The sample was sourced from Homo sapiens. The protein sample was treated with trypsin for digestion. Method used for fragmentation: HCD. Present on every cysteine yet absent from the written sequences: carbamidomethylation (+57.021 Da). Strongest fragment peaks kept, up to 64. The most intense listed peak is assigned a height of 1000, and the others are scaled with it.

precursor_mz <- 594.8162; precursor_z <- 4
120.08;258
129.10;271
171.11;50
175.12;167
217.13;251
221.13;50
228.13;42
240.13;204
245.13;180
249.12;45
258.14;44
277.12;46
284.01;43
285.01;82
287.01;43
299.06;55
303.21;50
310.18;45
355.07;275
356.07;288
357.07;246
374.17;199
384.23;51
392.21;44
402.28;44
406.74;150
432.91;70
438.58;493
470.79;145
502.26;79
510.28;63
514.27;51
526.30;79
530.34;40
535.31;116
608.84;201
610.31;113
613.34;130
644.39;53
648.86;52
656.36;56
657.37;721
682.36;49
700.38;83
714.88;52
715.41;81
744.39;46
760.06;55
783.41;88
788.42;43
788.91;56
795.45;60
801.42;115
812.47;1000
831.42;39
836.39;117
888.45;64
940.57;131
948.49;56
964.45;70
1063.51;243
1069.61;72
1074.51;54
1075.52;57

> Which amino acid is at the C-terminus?
R, arginine.

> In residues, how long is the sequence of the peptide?
Residues: 20.

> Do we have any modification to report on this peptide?
No modification to report.

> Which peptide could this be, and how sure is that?
VQRTQSTFDPFEKPANQVKR
Assignment confidence: 99%

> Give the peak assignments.
120.08 -> imm(F); 175.12 -> y1; 217.13 -> int(PF-CO); 221.13 -> int(TF-CO); 228.13 -> b2; 240.13 -> int(EK-H2O); 245.13 -> int(PF); 249.12 -> int(TF); 258.14 -> int(EK); 277.12 -> int(FE); 303.21 -> y2; 374.17 -> int(PFE); 384.23 -> b3; 392.21 -> b7-H2O++; 402.28 -> y3; 406.74 -> y7++; 438.58 -> y11+++; 470.79 -> y8++; 502.26 -> int(PFEK); 526.30 -> y9-H2O++; 530.34 -> y4; 535.31 -> y9++; 608.84 -> y10++; 613.34 -> b5; 644.39 -> y5; 648.86 -> y11-NH3++; 657.37 -> y11++; 682.36 -> b6-H2O; 700.38 -> b6; 714.88 -> y12++; 783.41 -> b7-H2O; 788.42 -> y13++; 795.45 -> y7-NH3; 801.42 -> b7; 812.47 -> y7; 831.42 -> b14++; 940.57 -> y8; 948.49 -> b8; 1063.51 -> b9; 1069.61 -> y9

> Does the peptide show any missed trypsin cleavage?
missed=2; after R3 and K19.

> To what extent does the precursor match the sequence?
Theory gives m/z 594.8159; the error is then +0.5 ppm.

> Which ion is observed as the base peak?
That peak, m/z 812.47, is y7: the last 7 residues (PANQVKR), charge 1+.

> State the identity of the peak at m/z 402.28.
Peak m/z 402.28 -> y3: the last 3 residues (VKR), charge 1+.